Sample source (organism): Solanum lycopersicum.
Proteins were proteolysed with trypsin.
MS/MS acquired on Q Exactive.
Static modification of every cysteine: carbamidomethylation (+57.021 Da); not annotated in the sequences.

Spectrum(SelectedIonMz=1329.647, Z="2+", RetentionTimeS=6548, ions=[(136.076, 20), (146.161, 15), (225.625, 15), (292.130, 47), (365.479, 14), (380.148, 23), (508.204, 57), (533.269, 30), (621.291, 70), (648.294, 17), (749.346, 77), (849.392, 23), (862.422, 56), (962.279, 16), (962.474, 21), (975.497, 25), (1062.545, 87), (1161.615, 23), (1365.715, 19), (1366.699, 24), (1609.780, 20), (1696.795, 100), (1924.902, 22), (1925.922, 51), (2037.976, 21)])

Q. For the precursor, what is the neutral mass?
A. The value is 2657.279 Da, the product of (m/z − 1.00728) and 2.

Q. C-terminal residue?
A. K, lysine.

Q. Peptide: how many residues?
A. The peptide has 24 residues.

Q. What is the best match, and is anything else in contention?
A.
1. TDYQLIDISEDGFVSLLTDNGNTK - 99%

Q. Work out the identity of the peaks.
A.
* 533.269 = y5
* 648.294 = y6
* 749.346 = y7
* 862.422 = y8
* 975.497 = y9
* 1062.545 = y10
* 1161.615 = y11
* 1365.715 = y13
* 1609.780 = y15
* 1696.795 = y16
* 1924.902 = y18
* 2037.976 = y19
* 380.148 = b3
* 508.204 = b4
* 621.291 = b5
* 849.392 = b7
* 962.474 = b8
* 292.130 = int(YQ)
* 136.076 = imm(Y)

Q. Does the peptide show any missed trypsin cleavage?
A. No.